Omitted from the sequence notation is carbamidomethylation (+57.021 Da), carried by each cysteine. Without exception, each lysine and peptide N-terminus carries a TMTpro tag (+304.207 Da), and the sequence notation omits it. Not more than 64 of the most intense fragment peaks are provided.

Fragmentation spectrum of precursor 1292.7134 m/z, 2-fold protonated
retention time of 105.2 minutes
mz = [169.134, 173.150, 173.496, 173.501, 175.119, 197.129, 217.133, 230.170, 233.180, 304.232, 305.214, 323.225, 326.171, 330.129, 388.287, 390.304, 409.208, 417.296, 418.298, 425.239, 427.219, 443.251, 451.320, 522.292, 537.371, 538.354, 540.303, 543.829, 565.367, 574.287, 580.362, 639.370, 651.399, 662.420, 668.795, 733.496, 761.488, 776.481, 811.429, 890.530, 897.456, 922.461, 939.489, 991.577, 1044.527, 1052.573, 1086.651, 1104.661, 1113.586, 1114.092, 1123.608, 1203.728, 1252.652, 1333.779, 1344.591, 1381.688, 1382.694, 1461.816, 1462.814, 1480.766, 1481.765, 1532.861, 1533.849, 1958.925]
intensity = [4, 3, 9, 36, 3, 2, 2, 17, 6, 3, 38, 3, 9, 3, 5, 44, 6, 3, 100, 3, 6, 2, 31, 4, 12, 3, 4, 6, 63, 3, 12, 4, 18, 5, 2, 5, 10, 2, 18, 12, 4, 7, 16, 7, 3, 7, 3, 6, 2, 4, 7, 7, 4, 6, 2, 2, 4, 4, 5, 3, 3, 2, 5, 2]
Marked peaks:
- 451.320: y1 +K
- 580.362: y2 +E
- 651.399: y3 +A
- 811.429: y4 +C
- 939.489: y5 +Q
- 1052.573: y6 +I
- 1123.608: y7 +A
- 1252.652: y8 +E
- 1381.688: y9 +E
- 1480.766: y10 +V
- 418.298: b1 +I
- 565.367: b2 +F
- 662.420: b3 +P
- 761.488: b4 +V
- 890.530: b5 +E
- 991.577: b6 +T
- 1104.661: b7 +L
- 1203.728: b8 +V
- 1461.816: b10 +EE
- 1532.861: b11 +A
- 922.461: y5-17
- 1086.651: b7-18
- 390.304: a1
- 537.371: a2
- 733.496: a4
- 169.134: int(PV-28)
- 197.129: int(PV)
- 326.171: int(PVE)
- 330.129: int(EEA)
- 427.219: int(PVET)
- 443.251: int(VETL)
- 540.303: int(PVETL)
- 639.370: int(PVETLV)
- 305.214: whole tag
- 1382.694: y9+i
- 1462.814: b10+i
- 1481.765: y10+i
Proposed peptides: {"IFPVETLVEEAIQCAEK": "secure, 99%"}
Calculated monoisotopic mass: 2583.4115 Da; Mass error: +0.3 ppm; Share of listed intensity explained: 77%; Protein's organism: Rattus norvegicus; Neutral mass: 2583.412 Da

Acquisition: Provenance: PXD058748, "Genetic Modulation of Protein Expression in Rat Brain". This one is from Rattus norvegicus. Recorded for this sample: material: whole brain. The proteins were cleaved with trypsin. Fragment spectra were generated by HCD and measured on Orbitrap Fusion.